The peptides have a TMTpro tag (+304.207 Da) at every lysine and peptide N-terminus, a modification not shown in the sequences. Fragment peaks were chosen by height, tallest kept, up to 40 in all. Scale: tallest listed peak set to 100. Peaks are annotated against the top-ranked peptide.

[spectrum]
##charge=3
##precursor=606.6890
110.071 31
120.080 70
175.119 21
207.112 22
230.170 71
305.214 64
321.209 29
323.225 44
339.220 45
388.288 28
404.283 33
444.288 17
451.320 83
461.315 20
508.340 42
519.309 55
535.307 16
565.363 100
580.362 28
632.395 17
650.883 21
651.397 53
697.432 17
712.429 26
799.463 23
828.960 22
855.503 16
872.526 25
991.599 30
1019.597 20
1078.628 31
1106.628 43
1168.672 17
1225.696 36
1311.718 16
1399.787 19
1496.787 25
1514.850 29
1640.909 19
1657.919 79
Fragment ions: {"Imm-F": 120.080, "cleaved tag": 305.214, "y1": 451.320, "b1": 461.315, "y2": 508.340, "y3": 565.363, "b4-NH3": 697.432, "y4": 712.429, "y5": 799.463, "b6-NH3": 855.503, "b6": 872.526, "a7": 991.599, "b7": 1019.597, "a8": 1078.628, "b8": 1106.628}
Candidate peptides:
  RPVGASFSFGGK, probability 99%
Calculated monoisotopic mass: 1817.0445 Da
Mass error: +0.4 ppm
Bonds covered: 7 of 11
Residues whose order the peaks leave open: P2-S6

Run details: The specimen is from Mus musculus. Sample conditions: strain: C57BL/6J; genotype: wild type; mixed in run: ages 6, 15, 24 and 30 months. Proteolysis was carried out with trypsin. Instrument for these spectra: Orbitrap Fusion Lumos.